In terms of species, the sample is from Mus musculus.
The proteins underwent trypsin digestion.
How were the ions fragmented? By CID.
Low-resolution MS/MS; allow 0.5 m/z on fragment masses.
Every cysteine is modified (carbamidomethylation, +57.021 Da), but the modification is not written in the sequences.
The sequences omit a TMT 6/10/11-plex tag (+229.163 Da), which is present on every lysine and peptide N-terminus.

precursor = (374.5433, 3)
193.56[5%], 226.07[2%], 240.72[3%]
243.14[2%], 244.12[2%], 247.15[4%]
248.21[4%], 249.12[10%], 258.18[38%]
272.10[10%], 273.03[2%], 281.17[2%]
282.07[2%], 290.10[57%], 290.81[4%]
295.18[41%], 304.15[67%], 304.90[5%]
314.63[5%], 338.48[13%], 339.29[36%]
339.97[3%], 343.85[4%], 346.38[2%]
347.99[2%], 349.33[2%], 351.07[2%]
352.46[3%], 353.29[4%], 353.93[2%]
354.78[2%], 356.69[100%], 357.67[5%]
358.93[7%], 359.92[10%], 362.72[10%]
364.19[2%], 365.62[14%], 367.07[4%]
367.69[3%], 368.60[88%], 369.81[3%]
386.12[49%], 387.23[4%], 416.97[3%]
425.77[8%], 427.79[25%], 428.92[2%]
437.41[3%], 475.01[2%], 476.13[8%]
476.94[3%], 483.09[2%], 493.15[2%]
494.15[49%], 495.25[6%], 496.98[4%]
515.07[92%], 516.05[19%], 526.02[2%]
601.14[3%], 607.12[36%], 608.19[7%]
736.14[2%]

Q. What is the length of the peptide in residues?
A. The peptide is 7 residues long.

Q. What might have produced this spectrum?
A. YTIENPR
Confidence in the match: firm, 98%

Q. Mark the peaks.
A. {"249.12": "y4-H2O(2+)", "258.18": "y4(2+)", "272.10": "y2", "314.63": "y5(2+)", "365.62": "y6(2+)", "386.12": "y3", "387.23": "y3 isotope", "476.13": "b2-H2O", "476.94": "b2-H2O isotope", "494.15": "b2", "495.25": "b2 isotope", "515.07": "y4", "516.05": "y4 isotope", "607.12": "b3", "608.19": "b3 isotope"}

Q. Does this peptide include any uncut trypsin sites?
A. Missed sites: 0.